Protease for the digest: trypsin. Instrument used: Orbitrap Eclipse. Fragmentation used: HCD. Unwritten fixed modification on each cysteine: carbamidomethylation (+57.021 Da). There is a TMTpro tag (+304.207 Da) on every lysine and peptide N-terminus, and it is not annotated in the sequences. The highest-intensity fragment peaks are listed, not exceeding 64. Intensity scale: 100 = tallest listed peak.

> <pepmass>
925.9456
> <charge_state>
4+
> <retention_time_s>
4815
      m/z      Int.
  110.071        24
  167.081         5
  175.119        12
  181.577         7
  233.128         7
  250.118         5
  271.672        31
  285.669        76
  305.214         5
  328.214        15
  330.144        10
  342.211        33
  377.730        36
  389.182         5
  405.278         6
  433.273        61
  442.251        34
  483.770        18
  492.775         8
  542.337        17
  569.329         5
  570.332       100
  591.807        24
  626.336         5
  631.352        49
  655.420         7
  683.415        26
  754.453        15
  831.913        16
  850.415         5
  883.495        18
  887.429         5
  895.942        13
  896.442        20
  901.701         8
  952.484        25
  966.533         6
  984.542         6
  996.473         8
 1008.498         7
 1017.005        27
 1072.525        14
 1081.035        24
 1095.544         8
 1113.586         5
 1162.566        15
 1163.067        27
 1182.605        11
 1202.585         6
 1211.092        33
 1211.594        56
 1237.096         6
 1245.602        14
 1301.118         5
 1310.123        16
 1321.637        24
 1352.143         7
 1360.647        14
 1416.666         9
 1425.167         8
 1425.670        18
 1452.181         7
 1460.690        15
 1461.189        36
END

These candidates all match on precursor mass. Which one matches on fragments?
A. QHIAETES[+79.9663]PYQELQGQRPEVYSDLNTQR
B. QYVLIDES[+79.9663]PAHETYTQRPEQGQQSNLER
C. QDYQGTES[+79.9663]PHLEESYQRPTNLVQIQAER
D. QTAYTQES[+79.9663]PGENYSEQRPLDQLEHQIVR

Chosen: A (QHIAETES[+79.9663]PYQELQGQRPEVYSDLNTQR).

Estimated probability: 0.99
Peaks accounted for:
ion	m/z
b2	570.332
b2^2	285.669
b1	433.273
y20^2 13C	1211.594
y5	631.352
b4^2	377.730
b5^2	442.251
y20^2	1211.092
b3^2	342.211
y19^2 13C	1163.067
y17^2	1017.005
b3	683.415
y16^2	952.484
immonium H	110.071
y18^2	1081.035
b8-98^2	591.807
y11	1321.637
y15^2 13C	896.442
b6-18^2	483.770
b5	883.495
b21-18^2	1425.670
a2	542.337
y14^2	831.913
y22-98^2	1310.123
y19^2	1162.566
b4	754.453
y23-98^2	1360.647
y18-17^2	1072.525
y21-98^2	1245.602
y15^2	895.942
y1	175.119
b8-98	1182.605
y8	996.473
y24-98^2	1425.167
y9	1095.544
b6^2	492.775
a3	655.420
y17-17^2	1008.498
a1	405.278
b6	984.542
b6-18	966.533
y20-17^2	1202.585
y15-17^2	887.429
b7	1113.586
b12-98^2	850.415
int PYQ	389.182
tag ion	305.214